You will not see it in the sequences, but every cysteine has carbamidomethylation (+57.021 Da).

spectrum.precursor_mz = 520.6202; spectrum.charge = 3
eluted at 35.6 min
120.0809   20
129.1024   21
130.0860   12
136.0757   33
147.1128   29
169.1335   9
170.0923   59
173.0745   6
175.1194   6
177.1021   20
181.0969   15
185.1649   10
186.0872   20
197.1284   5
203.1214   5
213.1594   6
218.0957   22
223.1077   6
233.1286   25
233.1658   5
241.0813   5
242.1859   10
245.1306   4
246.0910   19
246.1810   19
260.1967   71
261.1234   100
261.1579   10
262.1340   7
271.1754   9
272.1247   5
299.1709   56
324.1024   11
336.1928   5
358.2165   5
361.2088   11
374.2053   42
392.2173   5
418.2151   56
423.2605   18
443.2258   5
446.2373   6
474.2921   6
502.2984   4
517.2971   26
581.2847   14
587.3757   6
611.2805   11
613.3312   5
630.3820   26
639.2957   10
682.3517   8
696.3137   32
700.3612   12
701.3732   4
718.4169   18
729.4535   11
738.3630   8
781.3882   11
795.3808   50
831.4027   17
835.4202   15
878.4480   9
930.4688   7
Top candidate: KANEVASMVLVGDVK
Probability correct: 99%
Mods: none | Molecular formula: C67H118N18O22S | Precursor error: -0.1 ppm | Intensity explained: 19% | Cleavages seen: 9 of 14 | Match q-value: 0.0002 | From protein: ribose-phosphate diphosphokinase (PSYICH_LOCUS4971, A0A9P0CKQ8) | Residues: 266-280 | Taxon: Psylliodes chrysocephalus | Neutral mass: 1558.839 Da | Residues whose order the peaks leave open: K1-E4, V5-A6, V11-G12
Assignments: {"129.1024": "y1-H2O", "130.0860": "y1-NH3", "147.1128": "y1", "246.1810": "y2", "361.2088": "y3", "443.2258": "b4", "517.2971": "y5", "613.3312": "b6", "630.3820": "y6", "682.3517": "b7-H2O", "700.3612": "b7", "729.4535": "y7", "831.4027": "b8", "930.4688": "b9"}

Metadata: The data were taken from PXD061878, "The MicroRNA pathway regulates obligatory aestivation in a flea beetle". Sample source (organism): Psylliodes chrysocephalus. The sample: material: whole body, adult females (pool of 4). Protein digestion was performed with trypsin. Tandem mass spectra were obtained on Q Exactive by means of HCD fragmentation.